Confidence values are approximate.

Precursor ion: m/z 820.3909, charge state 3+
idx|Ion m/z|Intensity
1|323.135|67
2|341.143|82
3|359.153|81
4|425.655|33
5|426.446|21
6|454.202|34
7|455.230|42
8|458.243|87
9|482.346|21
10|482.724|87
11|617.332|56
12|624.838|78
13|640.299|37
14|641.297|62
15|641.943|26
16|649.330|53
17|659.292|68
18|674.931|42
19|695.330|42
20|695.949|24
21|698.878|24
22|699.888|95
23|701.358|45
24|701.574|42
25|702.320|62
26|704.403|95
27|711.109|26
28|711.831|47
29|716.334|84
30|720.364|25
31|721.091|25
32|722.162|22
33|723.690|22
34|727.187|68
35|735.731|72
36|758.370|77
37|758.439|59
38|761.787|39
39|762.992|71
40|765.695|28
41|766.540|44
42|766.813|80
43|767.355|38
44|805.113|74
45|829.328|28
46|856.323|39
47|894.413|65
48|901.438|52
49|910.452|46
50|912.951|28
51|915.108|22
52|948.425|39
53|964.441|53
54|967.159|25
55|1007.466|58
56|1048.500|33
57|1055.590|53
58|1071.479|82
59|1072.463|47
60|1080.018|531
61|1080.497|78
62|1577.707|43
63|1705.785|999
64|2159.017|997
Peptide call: unassigned
Precursor neutral mass: 2458.151 Da

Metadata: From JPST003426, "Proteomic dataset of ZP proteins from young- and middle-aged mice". Biological source: Mus musculus. Conditions of this sample: material: zona pellucida from MII oocytes. Digestion: trypsin.